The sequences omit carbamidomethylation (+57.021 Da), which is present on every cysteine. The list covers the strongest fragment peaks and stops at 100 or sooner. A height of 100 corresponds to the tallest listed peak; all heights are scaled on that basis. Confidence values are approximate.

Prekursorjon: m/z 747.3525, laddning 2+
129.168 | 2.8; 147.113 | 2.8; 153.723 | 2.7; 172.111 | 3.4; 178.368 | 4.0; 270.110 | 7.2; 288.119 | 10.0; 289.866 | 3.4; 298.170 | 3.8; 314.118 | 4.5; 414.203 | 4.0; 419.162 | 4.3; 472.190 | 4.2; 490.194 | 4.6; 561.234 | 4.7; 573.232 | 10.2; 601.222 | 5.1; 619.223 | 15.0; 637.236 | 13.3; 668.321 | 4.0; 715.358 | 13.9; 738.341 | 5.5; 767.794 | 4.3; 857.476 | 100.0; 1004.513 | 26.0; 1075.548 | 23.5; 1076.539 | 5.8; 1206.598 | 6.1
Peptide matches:
  GTEMAM(ox)PGDNITIK [90%]
Modifications: oxidation on M6
Molecular formula: C61H104N16O23S2
Theoretical neutral mass: 1492.6902 Da
Mass error: +0.2 ppm
Explained intensity: 82%
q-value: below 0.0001
Taxon: Ferrimicrobium acidiphilum
Termini: one end was not made by the enzyme
What each peak is: 147.113 y1 +K, 857.476 y8, 1004.513 y9 +M(ox), 1075.548 y10 +A, 1206.598 y11 +M, 668.321 y12^2 +E, 288.119 b3 +GTE, 419.162 b4 +M, 490.194 b5 +A, 637.236 b6 +M(ox), 270.110 b3-H2O, 472.190 b5-H2O, 573.232 b6-CH4SO, 619.223 b6-H2O, 715.358 precursor-CH4SO^2

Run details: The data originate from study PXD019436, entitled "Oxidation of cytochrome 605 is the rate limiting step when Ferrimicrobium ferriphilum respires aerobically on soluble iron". Species sampled: Ferrimicrobium acidiphilum DSM 19497. Conditions of this sample: strain: DSM 19497; material: cells. Proteins were cut into peptides with trypsin. The instrument was Orbitrap Fusion, and the fragmentation method was HCD.